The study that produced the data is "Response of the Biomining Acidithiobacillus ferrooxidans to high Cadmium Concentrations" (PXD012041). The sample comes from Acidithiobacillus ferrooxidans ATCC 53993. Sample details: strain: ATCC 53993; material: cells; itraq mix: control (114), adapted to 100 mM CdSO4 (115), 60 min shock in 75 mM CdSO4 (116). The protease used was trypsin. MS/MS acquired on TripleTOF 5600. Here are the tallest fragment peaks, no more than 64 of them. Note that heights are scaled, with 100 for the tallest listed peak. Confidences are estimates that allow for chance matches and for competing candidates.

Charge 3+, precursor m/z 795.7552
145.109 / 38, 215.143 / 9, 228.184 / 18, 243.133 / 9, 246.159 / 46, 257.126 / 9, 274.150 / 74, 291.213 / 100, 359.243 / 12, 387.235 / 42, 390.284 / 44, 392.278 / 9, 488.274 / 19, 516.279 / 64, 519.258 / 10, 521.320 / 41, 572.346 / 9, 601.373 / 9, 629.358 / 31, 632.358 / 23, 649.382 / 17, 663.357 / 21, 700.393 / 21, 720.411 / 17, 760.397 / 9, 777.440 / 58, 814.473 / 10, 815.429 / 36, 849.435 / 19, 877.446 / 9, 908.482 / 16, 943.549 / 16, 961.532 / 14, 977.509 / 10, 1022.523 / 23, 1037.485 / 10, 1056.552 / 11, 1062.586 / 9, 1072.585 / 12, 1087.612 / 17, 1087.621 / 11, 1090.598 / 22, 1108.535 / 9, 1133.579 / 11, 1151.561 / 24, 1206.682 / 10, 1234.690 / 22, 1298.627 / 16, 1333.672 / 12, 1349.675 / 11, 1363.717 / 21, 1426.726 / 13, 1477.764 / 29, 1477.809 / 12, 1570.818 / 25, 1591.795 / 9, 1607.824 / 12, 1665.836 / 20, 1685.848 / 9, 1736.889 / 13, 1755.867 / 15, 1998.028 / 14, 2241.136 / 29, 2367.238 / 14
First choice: (+144.10)-EIELADK(+144.10)FENMGAQMVK(+144.10), 99%
Elemental formula: C96[13C]9H173N24[15N]3O31S2; Calculated monoisotopic mass: 2384.2445 Da; Precursor error: -0.3 ppm; Explained intensity: 72%; Cleavages seen: 16 of 16; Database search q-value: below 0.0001; Organism: Acidithiobacillus ferrooxidans
Peak identities: intact tag 145.109, internal IE 243.133, a1 246.159, b1 274.150, y1 291.213, a2 359.243, b2 387.235, y2 390.284, a3 488.274, b3 516.279, y3 521.320, internal LADK(+144.10) 572.346, b4 629.358, y4-NH3 632.358, y4 649.382, internal K(+144.10)FEN 663.357, b5 700.393, y5 720.411, y6-NH3 760.397, y6 777.440, b6 815.429, y7 908.482, y8 1022.523, y16 2+ 1056.552, b7 1087.621, y9 1151.561, b8 1234.690, y10 1298.627, b9 1363.717, b10 1477.764, y11 1570.818, b11-NH3 1591.795, b12 1665.836, y12 1685.848, b13 1736.889